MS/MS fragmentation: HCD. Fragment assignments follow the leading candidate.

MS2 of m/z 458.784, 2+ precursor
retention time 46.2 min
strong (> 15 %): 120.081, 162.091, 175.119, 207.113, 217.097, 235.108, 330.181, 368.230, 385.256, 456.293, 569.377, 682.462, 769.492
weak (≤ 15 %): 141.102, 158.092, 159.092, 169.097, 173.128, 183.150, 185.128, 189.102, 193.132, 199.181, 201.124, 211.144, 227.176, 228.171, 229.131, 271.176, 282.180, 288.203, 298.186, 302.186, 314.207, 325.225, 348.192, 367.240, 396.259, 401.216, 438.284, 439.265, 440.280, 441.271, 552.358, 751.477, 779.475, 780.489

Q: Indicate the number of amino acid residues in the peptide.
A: 8 residues in total.

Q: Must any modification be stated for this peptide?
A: None to report.

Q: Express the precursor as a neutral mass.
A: A neutral mass of 915.553 Da follows from (m/z − 1.00728) × 2.

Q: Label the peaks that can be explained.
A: 175.119 = y1; 288.203 = y2; 385.256 = y3; 456.293 = y4; 569.377 = y5; 682.462 = y6; 769.492 = y7; 235.108 = b2; 348.192 = b3; 158.092 = y1-NH3; 271.176 = y2-NH3; 368.230 = y3-NH3; 438.284 = y4-H2O; 439.265 = y4-NH3; 751.477 = y7-H2O; 217.097 = b2-H2O; 330.181 = b3-H2O; 207.113 = a2; 141.102 = internal AP-CO; 169.097 = internal AP; 173.128 = internal SL-CO; 183.150 = internal PI-CO; 185.128 = internal LA; 199.181 = internal LL-CO; 201.124 = internal SL; 211.144 = internal PI; 227.176 = internal LL; 282.180 = internal LAP; 314.207 = internal SLL; 120.081 = imm. F

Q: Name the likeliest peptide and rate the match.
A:
1) FSLLAPIR - 99%

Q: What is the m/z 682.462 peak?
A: Peak m/z 682.462 -> y6: the last 6 residues (LLAPIR), charge 1+.

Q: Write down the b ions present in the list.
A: b2 and b3.

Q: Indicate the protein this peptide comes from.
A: Phosphatidylinositol polyphosphate 5-phosphatase type IV (INPP5E, Q9NRR6), residues 257 to 264.

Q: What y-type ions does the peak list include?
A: y1, y2, y3, y4, y5, y6 and y7.